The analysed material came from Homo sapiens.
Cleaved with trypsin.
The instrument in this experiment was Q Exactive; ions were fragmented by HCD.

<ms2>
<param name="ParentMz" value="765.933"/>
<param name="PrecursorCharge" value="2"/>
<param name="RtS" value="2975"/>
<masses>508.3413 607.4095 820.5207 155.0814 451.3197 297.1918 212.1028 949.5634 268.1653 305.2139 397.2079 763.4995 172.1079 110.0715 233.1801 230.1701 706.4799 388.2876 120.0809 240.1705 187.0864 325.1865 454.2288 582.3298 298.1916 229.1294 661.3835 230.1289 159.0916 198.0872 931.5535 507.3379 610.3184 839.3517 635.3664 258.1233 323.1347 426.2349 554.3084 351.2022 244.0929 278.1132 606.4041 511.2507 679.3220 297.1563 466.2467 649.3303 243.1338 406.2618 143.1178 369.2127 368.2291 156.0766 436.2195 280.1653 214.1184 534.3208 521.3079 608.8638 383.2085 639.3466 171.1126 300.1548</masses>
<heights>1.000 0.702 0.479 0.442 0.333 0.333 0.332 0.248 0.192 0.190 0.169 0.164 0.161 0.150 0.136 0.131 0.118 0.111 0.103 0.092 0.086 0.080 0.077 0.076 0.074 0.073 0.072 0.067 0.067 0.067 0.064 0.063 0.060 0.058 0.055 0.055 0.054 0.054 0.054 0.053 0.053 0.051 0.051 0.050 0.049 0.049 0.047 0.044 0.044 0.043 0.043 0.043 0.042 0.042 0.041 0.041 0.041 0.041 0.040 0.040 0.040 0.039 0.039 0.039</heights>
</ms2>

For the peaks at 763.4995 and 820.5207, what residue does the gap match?
Gap of 57.0212 observed, consistent with residue mass 57.0215 for glycine (G).

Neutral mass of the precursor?
1529.851 Da. Working: subtract the proton mass 1.00728 from the m/z, then multiply by 2.

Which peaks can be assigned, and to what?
[(451.3197, "y1 +K[TMTpro]"), (508.3413, "y2 +G"), (607.4095, "y3 +V"), (706.4799, "y4 +V"), (763.4995, "y5 +G"), (820.5207, "y6 +G"), (949.5634, "y7 +E"), (608.8638, "y10^2 +PGL"), (258.1233, "b2 +AW"), (931.5535, "y7-18"), (230.1289, "a2"), (143.1178, "int. GL-28"), (155.0814, "int. GP"), (171.1126, "int. GL"), (212.1028, "int. GPG"), (214.1184, "int. GGV"), (243.1338, "int. LE"), (244.0929, "int. EGG"), (268.1653, "int. PGL"), (300.1548, "int. GLE"), (325.1865, "int. GPGL"), (397.2079, "int. PGLE"), (454.2288, "int. PGLEG"), (511.2507, "int. PGLEGG"), (159.0916, "immonium W"), (305.2139, "intact tag")]

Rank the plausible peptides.
AWGPGLEGGVVGK[TMTpro]
Match confidence: confident, 99%
Other possibilities: nothing close

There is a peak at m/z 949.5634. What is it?
Assignment for m/z 949.5634: y7, i.e. the last 7 residues (EGGVVGK), charge 1+.